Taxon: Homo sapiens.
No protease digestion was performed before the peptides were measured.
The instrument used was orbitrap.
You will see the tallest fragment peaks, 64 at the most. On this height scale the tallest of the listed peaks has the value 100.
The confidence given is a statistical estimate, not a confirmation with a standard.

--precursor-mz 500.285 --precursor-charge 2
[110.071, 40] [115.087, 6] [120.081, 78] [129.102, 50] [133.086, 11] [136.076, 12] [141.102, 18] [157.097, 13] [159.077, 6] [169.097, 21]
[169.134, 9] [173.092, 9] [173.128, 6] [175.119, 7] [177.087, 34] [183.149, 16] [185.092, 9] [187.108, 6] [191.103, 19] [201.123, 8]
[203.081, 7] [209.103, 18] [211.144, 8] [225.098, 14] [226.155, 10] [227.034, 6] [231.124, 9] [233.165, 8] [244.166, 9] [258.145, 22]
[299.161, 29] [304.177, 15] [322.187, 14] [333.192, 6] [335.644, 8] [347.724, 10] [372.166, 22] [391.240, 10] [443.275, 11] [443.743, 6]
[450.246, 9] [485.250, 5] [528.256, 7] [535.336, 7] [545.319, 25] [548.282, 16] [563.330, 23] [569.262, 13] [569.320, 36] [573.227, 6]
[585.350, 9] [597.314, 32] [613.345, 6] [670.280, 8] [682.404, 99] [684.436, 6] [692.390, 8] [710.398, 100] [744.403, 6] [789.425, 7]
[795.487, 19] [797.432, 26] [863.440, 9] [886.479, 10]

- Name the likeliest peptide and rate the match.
  LPKSHFISA, almost certain, 99%

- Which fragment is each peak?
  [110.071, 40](imm H) [115.087, 6](unassigned) [120.081, 78](imm F) [129.102, 50](unassigned) [133.086, 11](unassigned) [136.076, 12](unassigned) [141.102, 18](unassigned) [157.097, 13](unassigned) [159.077, 6](y2-H2O) [169.097, 21](unassigned)
[169.134, 9](unassigned) [173.092, 9](unassigned) [173.128, 6](unassigned) [175.119, 7](unassigned) [177.087, 34](y2) [183.149, 16](a2) [185.092, 9](unassigned) [187.108, 6](unassigned) [191.103, 19](unassigned) [201.123, 8](unassigned)
[203.081, 7](unassigned) [209.103, 18](unassigned) [211.144, 8](b2) [225.098, 14](unassigned) [226.155, 10](unassigned) [227.034, 6](unassigned) [231.124, 9](unassigned) [233.165, 8](unassigned) [244.166, 9](unassigned) [258.145, 22](unassigned)
[299.161, 29](unassigned) [304.177, 15](unassigned) [322.187, 14](unassigned) [333.192, 6](unassigned) [335.644, 8](unassigned) [347.724, 10](unassigned) [372.166, 22](internal SHF) [391.240, 10](unassigned) [443.275, 11](unassigned) [443.743, 6](y8++)
[450.246, 9](internal PKSH) [485.250, 5](internal SHFI) [528.256, 7](unassigned) [535.336, 7](a5) [545.319, 25](b5-H2O) [548.282, 16](unassigned) [563.330, 23](b5) [569.262, 13](unassigned) [569.320, 36](unassigned) [573.227, 6](unassigned)
[585.350, 9](unassigned) [597.314, 32](internal PKSHF) [613.345, 6](unassigned) [670.280, 8](unassigned) [682.404, 99](a6) [684.436, 6](unassigned) [692.390, 8](b6-H2O) [710.398, 100](b6) [744.403, 6](unassigned) [789.425, 7](y7)
[795.487, 19](unassigned) [797.432, 26](unassigned) [863.440, 9](unassigned) [886.479, 10](y8)

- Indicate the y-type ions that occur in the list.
  y2, y7 and y8.

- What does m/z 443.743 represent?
  You are looking at y8++ at m/z 443.743, which corresponds to the last 8 residues (PKSHFISA), charge 2+.

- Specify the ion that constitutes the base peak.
  mz=710.398; ion=b6; description=the first 6 residues (LPKSHF), charge 1+

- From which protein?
  F-box/LRR-repeat protein 3 (FBXL3, Q9UKT7), residues 155 to 163.